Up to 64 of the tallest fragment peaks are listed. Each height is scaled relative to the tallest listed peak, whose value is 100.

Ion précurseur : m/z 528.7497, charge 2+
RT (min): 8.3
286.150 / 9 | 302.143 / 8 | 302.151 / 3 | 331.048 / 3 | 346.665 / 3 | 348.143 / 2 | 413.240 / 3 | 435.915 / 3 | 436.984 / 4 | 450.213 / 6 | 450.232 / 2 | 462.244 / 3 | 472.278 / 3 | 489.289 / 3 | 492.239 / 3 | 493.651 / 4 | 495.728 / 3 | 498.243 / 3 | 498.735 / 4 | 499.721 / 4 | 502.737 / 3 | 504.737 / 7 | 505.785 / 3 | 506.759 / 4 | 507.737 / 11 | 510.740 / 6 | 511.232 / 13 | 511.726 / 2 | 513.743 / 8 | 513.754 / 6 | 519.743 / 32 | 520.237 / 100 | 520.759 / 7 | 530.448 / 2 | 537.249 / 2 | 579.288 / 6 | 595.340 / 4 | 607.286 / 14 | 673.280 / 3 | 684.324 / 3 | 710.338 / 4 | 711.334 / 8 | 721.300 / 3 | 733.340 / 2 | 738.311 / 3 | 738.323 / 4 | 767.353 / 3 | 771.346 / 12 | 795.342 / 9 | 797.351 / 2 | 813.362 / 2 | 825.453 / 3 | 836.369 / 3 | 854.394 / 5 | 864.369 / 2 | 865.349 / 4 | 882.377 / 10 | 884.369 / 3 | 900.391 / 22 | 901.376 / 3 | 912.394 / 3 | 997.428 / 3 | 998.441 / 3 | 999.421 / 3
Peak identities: 286.150 is b2, 302.143 is y3-17, 450.213 is y4, 519.743 is precursor-18(2+), 520.237 is precursor-17(2+), 537.249 is y5, 579.288 is a5, 607.286 is b5, 684.324 is y6, 721.300 is b6-17, 738.323 is b6, 767.353 is a7, 771.346 is y7, 795.342 is b7, 864.369 is b8-18, 865.349 is b8-17, 882.377 is b8, 900.391 is y8
Possible sequences:
#1 RESFSMGSR - high
Mods: none; Elemental formula: C42H69N15O15S; Matched intensity: 58%; Cleavages seen: 8 of 8; Order not fixed by the main ion series: none

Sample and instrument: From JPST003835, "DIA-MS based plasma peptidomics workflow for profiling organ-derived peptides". The biological material was derived from Mus musculus. Sample details: material: muscle; extract: endogenous peptide extract. The peptides under study were measured in the absence of a protease digestion step. Instrument = timsTOF HT.